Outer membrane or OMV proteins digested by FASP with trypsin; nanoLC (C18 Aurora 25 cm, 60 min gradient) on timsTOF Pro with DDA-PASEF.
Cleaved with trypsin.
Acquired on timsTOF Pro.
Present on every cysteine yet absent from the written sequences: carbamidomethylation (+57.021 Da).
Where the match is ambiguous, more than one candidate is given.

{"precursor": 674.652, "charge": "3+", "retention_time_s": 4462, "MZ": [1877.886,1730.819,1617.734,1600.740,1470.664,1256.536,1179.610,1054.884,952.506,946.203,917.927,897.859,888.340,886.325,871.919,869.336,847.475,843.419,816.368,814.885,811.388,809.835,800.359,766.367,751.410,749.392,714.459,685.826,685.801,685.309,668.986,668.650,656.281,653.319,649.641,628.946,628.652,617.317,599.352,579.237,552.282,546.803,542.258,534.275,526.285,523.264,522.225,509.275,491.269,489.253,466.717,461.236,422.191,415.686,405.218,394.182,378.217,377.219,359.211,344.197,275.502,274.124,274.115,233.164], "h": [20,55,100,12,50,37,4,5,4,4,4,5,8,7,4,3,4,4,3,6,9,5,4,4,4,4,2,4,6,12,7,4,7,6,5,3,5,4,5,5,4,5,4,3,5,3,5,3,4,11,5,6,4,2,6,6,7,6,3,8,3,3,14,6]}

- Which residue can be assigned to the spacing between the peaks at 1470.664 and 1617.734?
  A gap of 147.070 fits phenylalanine (F), residue mass 147.068.

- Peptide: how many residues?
  Number of residues: 17.

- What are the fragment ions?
  656.281 -> y5, 886.325 -> y7 +DD, 579.237 -> y9 2+ +DR, 1256.536 -> y10 +V, 685.309 -> y11 2+ +I, 1470.664 -> y12 +T, 1617.734 -> y13 +F, 1730.819 -> y14 +L, 1877.886 -> y15 +F, 405.218 -> b4, 552.282 -> b5 +F, 800.359 -> y13-H2O 2+, 274.115 -> b3-H2O, 534.275 -> b5-H2O, 847.475 -> b8-H2O, 617.317 -> b11-H2O 2+, 377.219 -> a4, 668.650 -> parent-H2O 3+, 509.275 -> int. FLFT, 668.986 -> parent-H2O 3+ iso1

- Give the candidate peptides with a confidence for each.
  1. GSFLFTIVDRDDSCSFR: 0.99